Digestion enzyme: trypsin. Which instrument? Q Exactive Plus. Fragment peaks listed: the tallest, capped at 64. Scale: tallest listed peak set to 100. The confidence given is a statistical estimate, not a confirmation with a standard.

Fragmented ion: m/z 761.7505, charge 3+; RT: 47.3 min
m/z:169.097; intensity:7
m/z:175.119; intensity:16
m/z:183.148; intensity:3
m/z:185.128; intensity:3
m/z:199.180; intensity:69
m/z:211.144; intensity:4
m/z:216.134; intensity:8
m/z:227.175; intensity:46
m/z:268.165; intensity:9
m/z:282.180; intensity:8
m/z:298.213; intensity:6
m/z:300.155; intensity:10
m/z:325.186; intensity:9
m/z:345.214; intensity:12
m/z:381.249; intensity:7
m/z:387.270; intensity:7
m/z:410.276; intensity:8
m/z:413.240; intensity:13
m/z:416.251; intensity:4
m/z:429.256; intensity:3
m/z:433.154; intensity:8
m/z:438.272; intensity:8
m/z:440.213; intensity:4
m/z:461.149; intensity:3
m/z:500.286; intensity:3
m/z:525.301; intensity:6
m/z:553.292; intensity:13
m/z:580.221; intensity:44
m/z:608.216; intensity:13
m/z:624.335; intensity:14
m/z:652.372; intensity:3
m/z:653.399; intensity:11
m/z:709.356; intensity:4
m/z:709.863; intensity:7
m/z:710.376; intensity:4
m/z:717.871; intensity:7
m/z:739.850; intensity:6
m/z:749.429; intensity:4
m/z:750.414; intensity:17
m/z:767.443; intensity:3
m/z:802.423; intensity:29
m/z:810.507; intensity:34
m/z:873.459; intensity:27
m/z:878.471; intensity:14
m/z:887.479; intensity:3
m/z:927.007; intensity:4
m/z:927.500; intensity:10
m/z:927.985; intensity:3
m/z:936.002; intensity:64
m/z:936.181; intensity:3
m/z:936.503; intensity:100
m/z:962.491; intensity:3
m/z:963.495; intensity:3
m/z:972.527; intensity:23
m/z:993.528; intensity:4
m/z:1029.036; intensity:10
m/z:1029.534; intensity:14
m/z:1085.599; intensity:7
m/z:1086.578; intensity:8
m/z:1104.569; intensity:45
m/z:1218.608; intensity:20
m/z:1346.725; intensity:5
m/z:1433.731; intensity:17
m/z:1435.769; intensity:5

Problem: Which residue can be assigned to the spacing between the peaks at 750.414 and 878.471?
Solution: The residue matching the gap of 128.057 is glutamine (Q), residue mass 128.059.

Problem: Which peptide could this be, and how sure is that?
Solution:
* ILADPGLGISKNPEQSFELVR | 99%

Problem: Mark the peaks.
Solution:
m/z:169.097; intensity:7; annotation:?
m/z:175.119; intensity:16; annotation:y1
m/z:183.148; intensity:3; annotation:?
m/z:185.128; intensity:3; annotation:internal LA
m/z:199.180; intensity:69; annotation:a2
m/z:211.144; intensity:4; annotation:?
m/z:216.134; intensity:8; annotation:internal SK
m/z:227.175; intensity:46; annotation:b2
m/z:268.165; intensity:9; annotation:internal PGL
m/z:282.180; intensity:8; annotation:?
m/z:298.213; intensity:6; annotation:b3
m/z:300.155; intensity:10; annotation:internal LAD
m/z:325.186; intensity:9; annotation:internal PGLG
m/z:345.214; intensity:12; annotation:?
m/z:381.249; intensity:7; annotation:?
m/z:387.270; intensity:7; annotation:y3
m/z:410.276; intensity:8; annotation:?
m/z:413.240; intensity:13; annotation:b4
m/z:416.251; intensity:4; annotation:?
m/z:429.256; intensity:3; annotation:?
m/z:433.154; intensity:8; annotation:?
m/z:438.272; intensity:8; annotation:internal PGLGI
m/z:440.213; intensity:4; annotation:?
m/z:461.149; intensity:3; annotation:?
m/z:500.286; intensity:3; annotation:?
m/z:525.301; intensity:6; annotation:internal PGLGIS
m/z:553.292; intensity:13; annotation:?
m/z:580.221; intensity:44; annotation:?
m/z:608.216; intensity:13; annotation:?
m/z:624.335; intensity:14; annotation:?
m/z:652.372; intensity:3; annotation:?
m/z:653.399; intensity:11; annotation:?
m/z:709.356; intensity:4; annotation:?
m/z:709.863; intensity:7; annotation:?
m/z:710.376; intensity:4; annotation:?
m/z:717.871; intensity:7; annotation:?
m/z:739.850; intensity:6; annotation:?
m/z:749.429; intensity:4; annotation:?
m/z:750.414; intensity:17; annotation:y6
m/z:767.443; intensity:3; annotation:?
m/z:802.423; intensity:29; annotation:y14^2
m/z:810.507; intensity:34; annotation:?
m/z:873.459; intensity:27; annotation:?
m/z:878.471; intensity:14; annotation:y7
m/z:887.479; intensity:3; annotation:y16^2
m/z:927.007; intensity:4; annotation:y17-H2O^2
m/z:927.500; intensity:10; annotation:y17-NH3^2
m/z:927.985; intensity:3; annotation:?
m/z:936.002; intensity:64; annotation:y17^2
m/z:936.181; intensity:3; annotation:?
m/z:936.503; intensity:100; annotation:y17^2 iso1
m/z:962.491; intensity:3; annotation:?
m/z:963.495; intensity:3; annotation:?
m/z:972.527; intensity:23; annotation:?
m/z:993.528; intensity:4; annotation:y18^2
m/z:1029.036; intensity:10; annotation:y19^2
m/z:1029.534; intensity:14; annotation:y19^2 iso1
m/z:1085.599; intensity:7; annotation:?
m/z:1086.578; intensity:8; annotation:?
m/z:1104.569; intensity:45; annotation:y9
m/z:1218.608; intensity:20; annotation:y10
m/z:1346.725; intensity:5; annotation:y11
m/z:1433.731; intensity:17; annotation:y12
m/z:1435.769; intensity:5; annotation:?